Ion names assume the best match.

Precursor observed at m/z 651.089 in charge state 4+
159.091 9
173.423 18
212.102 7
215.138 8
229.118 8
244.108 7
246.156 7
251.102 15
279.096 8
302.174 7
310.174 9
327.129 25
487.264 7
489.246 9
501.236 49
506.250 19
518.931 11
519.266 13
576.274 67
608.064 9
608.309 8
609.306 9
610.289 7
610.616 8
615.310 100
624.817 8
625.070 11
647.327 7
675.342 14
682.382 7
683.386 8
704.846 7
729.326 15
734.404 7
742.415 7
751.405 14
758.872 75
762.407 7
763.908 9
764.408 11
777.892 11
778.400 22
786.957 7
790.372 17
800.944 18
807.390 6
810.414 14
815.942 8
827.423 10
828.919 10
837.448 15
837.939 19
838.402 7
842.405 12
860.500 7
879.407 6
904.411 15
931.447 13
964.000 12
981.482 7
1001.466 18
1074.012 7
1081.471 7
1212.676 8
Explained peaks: 246.156 y2; 327.129 int(PND); 489.246 y4; 501.236 y9^2+; 576.274 y5; 675.342 y6; 751.405 b14^2+; 790.372 y7; 800.944 b15^2+; 904.411 y8; 964.000 b18^2+; 1001.466 y9
Sequence: TSSLDELKDKATVLVPNDVSNEAR
ID confidence: 0.90
Modified residues: none
Molecular formula: C109H185N31O42
Theoretical neutral mass: 2600.3293 Da
Share of listed intensity explained: 29%
Backbone bonds with an ion: 8 of 23
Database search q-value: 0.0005
From protein: D-methionine transport system substrate-binding protein (ABID13_000228, A0A3E2VEZ4)
Residues: 159-182
Measured neutral mass: 2600.327 Da
Order taken from the database: T1-L14, N21-E22, A23-R24

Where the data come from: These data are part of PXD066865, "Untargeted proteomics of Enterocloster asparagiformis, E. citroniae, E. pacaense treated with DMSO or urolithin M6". Conditions of this sample: material: cell lysate; treatment: vehicle (DMSO); time: 4 h. Proteolytic enzyme: trypsin. For these measurements the instrument was Orbitrap Fusion.